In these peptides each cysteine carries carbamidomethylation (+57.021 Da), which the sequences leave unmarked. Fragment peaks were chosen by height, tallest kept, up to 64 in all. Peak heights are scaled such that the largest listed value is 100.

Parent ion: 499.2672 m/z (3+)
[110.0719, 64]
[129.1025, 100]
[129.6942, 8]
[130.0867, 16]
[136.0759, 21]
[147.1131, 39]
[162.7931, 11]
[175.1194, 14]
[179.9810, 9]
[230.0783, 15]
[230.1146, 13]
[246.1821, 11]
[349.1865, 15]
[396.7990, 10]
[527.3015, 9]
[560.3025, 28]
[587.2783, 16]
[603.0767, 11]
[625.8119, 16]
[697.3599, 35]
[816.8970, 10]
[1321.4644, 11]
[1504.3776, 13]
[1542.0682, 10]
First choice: KTQNDVLHAENVK
Confidence: highly likely, 90%
Mods: none; Molecular formula: C63H106N20O22; Calculated mass: 1494.7791 Da; Matched intensity: 73%; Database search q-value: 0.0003; Observed mass: 1494.780 Da; Stretches of unproven order: K1-D5, V6-L7, A9-N11
Peaks accounted for:
- 110.0719: imm(H)
- 129.1025: y(1)-H2O
- 130.0867: y(1)-NH3
- 147.1131: y(1)
- 230.0783: internal ND
- 230.1146: internal TQ
- 246.1821: y(2)
- 349.1865: y(6)^2+
- 560.3025: y(5)
- 587.2783: b(5)
- 625.8119: b(11)^2+
- 697.3599: y(6)

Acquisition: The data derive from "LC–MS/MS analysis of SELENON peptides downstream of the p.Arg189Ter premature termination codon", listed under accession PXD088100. Derived from Homo sapiens. Sample conditions: strain: HEK293; material: cultured cells; genotype: expressing SELENON R189* nonsense variant (FLAG-tagged); treatment: sodium selenite; dose: 1 µM; extract: FLAG immunoprecipitation, gel-separated. Proteolysis was carried out with trypsin. Setup: Q Exactive, HCD.